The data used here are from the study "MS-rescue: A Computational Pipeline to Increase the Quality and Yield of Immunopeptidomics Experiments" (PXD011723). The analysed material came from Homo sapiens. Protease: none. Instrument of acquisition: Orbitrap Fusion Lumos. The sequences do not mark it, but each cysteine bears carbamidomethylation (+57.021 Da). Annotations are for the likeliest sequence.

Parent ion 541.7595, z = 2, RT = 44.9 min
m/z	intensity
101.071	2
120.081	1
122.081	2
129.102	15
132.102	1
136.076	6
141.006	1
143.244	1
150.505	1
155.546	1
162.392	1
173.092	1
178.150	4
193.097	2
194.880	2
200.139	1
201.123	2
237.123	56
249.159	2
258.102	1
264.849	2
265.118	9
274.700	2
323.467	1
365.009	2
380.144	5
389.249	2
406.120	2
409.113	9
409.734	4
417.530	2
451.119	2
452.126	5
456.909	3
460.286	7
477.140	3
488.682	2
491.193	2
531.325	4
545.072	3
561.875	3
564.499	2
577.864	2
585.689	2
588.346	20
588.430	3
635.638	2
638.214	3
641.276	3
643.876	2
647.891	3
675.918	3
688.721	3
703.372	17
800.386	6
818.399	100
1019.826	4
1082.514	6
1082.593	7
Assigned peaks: 132.102 (y1); 389.249 (y3); 460.286 (y4); 531.325 (y5); 588.346 (y6); 703.372 (y7); 818.399 (y8); 265.118 (b2); 380.144 (b3); 800.386 (y8-H2O); 237.123 (a2); 1082.514 (precursor); 173.092 (internal AT); 136.076 (imm. Y)
ID: TYDDGAATRL
ID confidence: very high, 99%
Formula: C45H71N13O18
Precursor error: +0.4 ppm
Backbone bonds with an ion: 7 of 9
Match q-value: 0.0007